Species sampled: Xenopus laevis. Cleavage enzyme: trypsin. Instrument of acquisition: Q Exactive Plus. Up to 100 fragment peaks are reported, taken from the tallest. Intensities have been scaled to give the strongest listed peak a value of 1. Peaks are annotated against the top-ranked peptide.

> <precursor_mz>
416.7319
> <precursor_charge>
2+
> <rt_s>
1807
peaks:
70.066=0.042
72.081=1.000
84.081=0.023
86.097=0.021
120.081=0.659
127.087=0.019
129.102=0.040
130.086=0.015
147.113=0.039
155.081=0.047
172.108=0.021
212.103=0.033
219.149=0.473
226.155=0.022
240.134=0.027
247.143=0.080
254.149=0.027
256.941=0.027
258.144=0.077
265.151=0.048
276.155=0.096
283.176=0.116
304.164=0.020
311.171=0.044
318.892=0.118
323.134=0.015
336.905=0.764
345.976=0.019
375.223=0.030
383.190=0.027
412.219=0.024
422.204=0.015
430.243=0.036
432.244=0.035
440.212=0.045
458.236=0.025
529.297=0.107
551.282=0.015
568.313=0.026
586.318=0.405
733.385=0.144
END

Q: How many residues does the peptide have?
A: The peptide has 8 residues.

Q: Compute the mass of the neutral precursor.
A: 831.449 Da, calculated as (m/z − 1.00728) × 2.

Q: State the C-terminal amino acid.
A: That is lysine (K).

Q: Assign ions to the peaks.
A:
m/z 70.066: P immonium
m/z 72.081: V immonium
m/z 84.081: K-NH3 immonium
m/z 120.081: F immonium
m/z 127.087: internal-GP-CO
m/z 129.102: y1-H2O+
m/z 130.086: y1-NH3+
m/z 147.113: y1+
m/z 155.081: internal-GP
m/z 212.103: internal-GPG
m/z 219.149: a2+
m/z 247.143: b2+
m/z 254.149: internal-PGV
m/z 258.144: y2-H2O+
m/z 265.151: y5++
m/z 276.155: y2+
m/z 304.164: b3+
m/z 311.171: internal-GPGV
m/z 375.223: y3+
m/z 383.190: internal-PGVE
m/z 430.243: a5+
m/z 432.244: y4+
m/z 458.236: b5+
m/z 529.297: y5+
m/z 568.313: y6-H2O+
m/z 586.318: y6+
m/z 733.385: y7+

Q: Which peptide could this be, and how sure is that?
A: {"VFGPGVEK": "99%"}